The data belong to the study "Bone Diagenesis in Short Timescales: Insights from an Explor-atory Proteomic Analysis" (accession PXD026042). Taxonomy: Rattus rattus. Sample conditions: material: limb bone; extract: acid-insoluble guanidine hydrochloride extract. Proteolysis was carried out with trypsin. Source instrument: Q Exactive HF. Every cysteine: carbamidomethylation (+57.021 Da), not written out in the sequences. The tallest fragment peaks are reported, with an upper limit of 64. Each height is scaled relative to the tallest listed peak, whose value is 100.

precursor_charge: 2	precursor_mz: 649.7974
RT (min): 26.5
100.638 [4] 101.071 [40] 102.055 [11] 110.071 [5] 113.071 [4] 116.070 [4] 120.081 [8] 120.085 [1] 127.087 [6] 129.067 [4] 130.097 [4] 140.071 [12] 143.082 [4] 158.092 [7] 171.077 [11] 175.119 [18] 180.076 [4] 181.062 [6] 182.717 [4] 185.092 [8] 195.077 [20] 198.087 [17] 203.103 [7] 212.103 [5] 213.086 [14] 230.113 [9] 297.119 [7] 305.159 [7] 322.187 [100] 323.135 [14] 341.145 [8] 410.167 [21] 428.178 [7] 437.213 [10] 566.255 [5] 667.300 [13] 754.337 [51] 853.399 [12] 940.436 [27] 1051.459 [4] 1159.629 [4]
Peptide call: ETQSVSTEDFR, 0.99
Calculated monoisotopic mass: 1297.5786 Da
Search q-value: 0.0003
Precursor neutral mass: 1297.580 Da
Peaks accounted for: {"y1": 175.119, "y2": 322.187, "y3": 437.213, "y4": 566.255, "y5": 667.300, "y6": 754.337, "y7": 853.399, "y8": 940.436, "y1-NH3": 158.092, "y2-NH3": 305.159, "y9-NH3": 1051.459, "b2-H2O": 213.086, "b3-H2O": 341.145, "b4-H2O": 428.178, "a1": 102.055, "a2": 203.103, "int. TQ-H2O": 212.103, "int. TQ": 230.113, "Imm-Q": 101.071, "Imm-F": 120.081}